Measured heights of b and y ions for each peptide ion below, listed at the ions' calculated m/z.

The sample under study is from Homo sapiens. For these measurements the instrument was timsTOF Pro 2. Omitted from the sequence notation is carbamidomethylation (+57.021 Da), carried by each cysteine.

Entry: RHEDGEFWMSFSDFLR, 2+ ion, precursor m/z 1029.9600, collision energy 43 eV
423.210 100 b3
435.271 90 y3
538.237 67 b4
724.301 49 b6
871.369 20 b7
1275.521 63 b10
1521.683 20 y12
1624.649 94 b13

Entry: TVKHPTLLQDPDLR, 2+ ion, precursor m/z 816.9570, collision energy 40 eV
288.203 79 y2
329.218 48 b3
466.277 62 b4
500.283 100 y4
563.330 11 b5
615.310 20 y5
664.378 9 b6
743.368 21 y6
777.462 31 b7
856.452 24 y7
1018.604 37 b9
1070.584 34 y9
1133.631 39 b10
1167.637 49 y10
1304.696 37 y11
1345.711 10 b12

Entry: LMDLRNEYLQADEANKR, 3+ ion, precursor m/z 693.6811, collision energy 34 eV
402.204 72 y7++
466.233 48 y8++
488.294 31 y4
518.250 13 b8++
522.775 59 y9++
604.307 29 y10++
617.337 33 y5
629.344 61 b5
732.363 96 y6
803.401 74 y7
872.429 28 b7
917.956 87 y15++
931.459 53 y8
983.476 81 y16++
1035.493 25 b8
1044.543 42 y9
1148.577 100 b9
1276.635 13 b10

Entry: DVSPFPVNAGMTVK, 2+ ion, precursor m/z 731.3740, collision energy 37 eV
399.187 79 b4
535.291 68 y5
606.328 31 y6
819.439 31 y8
916.492 100 y9
1063.560 18 y10
1160.613 14 y11

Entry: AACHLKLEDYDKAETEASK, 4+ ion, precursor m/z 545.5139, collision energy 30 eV
234.145 26 y2
305.182 18 y3
397.721 23 b7++
432.227 53 y8++
434.225 9 y4
440.171 18 b4
462.242 34 b8++
489.741 47 y9++
519.755 38 b9++
535.272 73 y5
553.255 18 b5
571.272 100 y10++
628.786 38 y11++
664.315 34 y6
693.307 47 y12++
722.848 31 b12++
735.352 72 y7
749.849 31 y13++
813.896 29 y14++
863.447 16 y8
938.968 33 y16++
1141.537 16 y10

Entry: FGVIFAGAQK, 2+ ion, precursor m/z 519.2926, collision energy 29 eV
275.171 76 y2
304.166 10 b3
346.208 24 y3
403.230 73 y4
417.250 24 b4
474.267 100 y5
621.336 65 y6
734.420 61 y7
833.488 49 y8
890.509 73 y9

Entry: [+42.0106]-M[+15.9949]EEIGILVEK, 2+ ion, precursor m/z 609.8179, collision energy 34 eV
319.096 100 b2
375.224 38 y3
448.138 18 b3
488.308 57 y4
561.222 14 b4
601.392 57 y5
618.244 34 b5
658.413 53 y6
771.497 55 y7
900.540 15 y8
1029.583 57 y9

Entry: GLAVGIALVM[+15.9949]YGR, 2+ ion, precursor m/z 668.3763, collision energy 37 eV
242.150 58 b3
582.361 100 b7
754.392 19 y6
825.429 23 y7
995.534 92 y9

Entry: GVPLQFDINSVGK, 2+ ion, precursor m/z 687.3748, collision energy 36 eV
504.278 100 y5
617.362 51 y6
732.389 27 y7
879.457 27 y8
1007.516 54 y9
1120.600 42 y10
1217.652 23 y11

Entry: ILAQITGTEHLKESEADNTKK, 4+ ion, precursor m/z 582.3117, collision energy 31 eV
227.175 29 b2
298.213 38 b3
338.685 79 y6++
376.255 47 y3
446.722 55 y8++
490.298 55 y4
539.355 11 b5
575.291 55 y10++
605.325 11 y5
631.833 70 y11++
676.362 47 y6
700.362 29 y12++
764.884 14 y13++
843.918 57 y15++
892.437 30 y8
894.442 100 y16++
950.984 99 y17++
1021.480 24 y9
1149.575 44 y10

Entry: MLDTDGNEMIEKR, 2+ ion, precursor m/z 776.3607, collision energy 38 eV
303.214 39 y2
360.159 48 b3
432.257 60 y3
461.206 22 b4
545.341 100 y4
576.233 40 b5
676.381 35 y5
805.424 59 y6
919.467 37 y7
976.488 11 y8
1091.515 36 y9
1192.563 54 y10
1307.590 38 y11

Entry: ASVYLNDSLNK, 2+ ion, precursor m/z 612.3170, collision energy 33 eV
261.156 100 y2
374.240 16 y3
421.208 91 b4
461.272 26 y4
534.292 14 b5
576.299 49 y5
690.342 85 y6
803.426 40 y7
966.489 46 y8
1065.557 28 y9

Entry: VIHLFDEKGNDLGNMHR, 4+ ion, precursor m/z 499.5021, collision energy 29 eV
312.178 100 y2
350.219 60 b3
443.218 61 y3
463.303 57 b4
557.261 46 y4
571.280 11 y10++
577.304 59 b10++
614.283 47 y5
725.398 60 b6
727.367 22 y6
1013.458 16 y9